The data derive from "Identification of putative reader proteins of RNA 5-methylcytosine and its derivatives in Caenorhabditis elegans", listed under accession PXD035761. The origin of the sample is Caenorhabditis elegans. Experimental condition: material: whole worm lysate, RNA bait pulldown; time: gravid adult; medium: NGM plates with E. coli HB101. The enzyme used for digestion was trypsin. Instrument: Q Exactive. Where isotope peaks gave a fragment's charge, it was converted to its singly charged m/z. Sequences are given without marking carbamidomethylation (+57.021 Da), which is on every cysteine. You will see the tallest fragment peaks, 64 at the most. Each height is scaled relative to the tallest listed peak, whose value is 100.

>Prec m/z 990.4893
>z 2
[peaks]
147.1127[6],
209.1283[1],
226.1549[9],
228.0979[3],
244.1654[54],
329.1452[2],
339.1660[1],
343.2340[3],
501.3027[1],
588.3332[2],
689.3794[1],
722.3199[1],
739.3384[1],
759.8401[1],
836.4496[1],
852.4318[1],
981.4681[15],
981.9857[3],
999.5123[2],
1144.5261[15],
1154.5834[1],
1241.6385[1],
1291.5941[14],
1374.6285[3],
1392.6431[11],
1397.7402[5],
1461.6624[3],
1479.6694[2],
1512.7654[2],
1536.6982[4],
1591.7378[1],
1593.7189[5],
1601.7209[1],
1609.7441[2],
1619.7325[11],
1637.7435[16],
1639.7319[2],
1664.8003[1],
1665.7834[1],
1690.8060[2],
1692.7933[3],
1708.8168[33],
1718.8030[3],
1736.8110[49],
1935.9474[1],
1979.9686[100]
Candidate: [-17.0265]-QQVEDRLEYFTSGTVPK
Probability: 99%
Modified residues: cyclisation to pyroglutamate on the N-terminus
Calculated mass: 1978.9636 Da
Error: +0.2 ppm
Share of listed intensity explained: 93%
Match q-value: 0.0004
Residues the ladder does not order: Q1-V3, L7-E8
Fragment assignments: 147.11 y1, 244.17 y2, 343.23 y3, 501.30 y5, 588.33 y6, 689.38 y7, 836.45 y8, 999.51 y9, 1241.64 y11, 1397.74 y12, 1512.77 y13, 339.17 b3, 739.34 b6, 981.47 b8, 1144.53 b9, 1291.59 b10, 1392.64 b11, 1479.67 b12, 1536.70 b13, 1637.74 b14, 1736.81 b15, 226.15 y2-H2O, 1374.63 b11-H2O, 1461.66 b12-H2O, 759.84 b13-H2O²⁺, 1619.73 b14-H2O, 1718.80 b15-H2O, 1609.74 a14, 1708.82 a15, 1979.97 parent